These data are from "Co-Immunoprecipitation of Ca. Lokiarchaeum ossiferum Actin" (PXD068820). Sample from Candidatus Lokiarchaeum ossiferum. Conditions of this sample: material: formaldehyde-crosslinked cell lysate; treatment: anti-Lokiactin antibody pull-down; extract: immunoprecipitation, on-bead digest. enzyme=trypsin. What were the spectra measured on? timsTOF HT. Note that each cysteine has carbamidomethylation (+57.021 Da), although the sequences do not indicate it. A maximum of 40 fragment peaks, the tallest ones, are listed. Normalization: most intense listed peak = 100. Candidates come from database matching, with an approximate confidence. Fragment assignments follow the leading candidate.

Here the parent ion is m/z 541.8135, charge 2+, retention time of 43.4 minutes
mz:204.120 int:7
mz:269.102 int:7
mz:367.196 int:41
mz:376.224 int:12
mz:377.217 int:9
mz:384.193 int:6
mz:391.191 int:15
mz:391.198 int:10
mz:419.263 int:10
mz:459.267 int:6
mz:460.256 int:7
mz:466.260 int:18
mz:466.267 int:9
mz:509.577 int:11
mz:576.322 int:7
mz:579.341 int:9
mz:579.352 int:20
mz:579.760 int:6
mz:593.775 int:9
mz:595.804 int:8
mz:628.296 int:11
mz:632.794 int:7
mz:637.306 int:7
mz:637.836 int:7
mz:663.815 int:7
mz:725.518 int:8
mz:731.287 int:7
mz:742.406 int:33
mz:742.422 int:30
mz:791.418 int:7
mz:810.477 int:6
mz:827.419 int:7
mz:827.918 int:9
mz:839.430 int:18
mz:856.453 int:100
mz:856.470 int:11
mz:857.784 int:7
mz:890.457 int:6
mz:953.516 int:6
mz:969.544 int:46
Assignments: {"y3 +YGK": 367.196, "y4 +V": 466.267, "y5 +L": 579.352, "y6 +Y": 742.406, "y7 +N": 856.453, "y8 +L": 969.544, "y7-NH3": 839.430, "internal YLV": 376.224, "internal LNY": 391.198}
What it could be:
1) ILNYLVYGK 99%
Molecular formula: C53H83N11O13; Calculated mass: 1081.6172 Da; Error: -4.4 ppm; Explained intensity: 51%; Cleavages seen: 6 of 8; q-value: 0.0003; Source protein: Uncharacterized protein (NEF87_004963, A0ABY6HZ46); Taxon: Candidatus Lokiarchaeum; Measured neutral mass: 1081.612 Da; Order not shown by the fragments: Y7-K9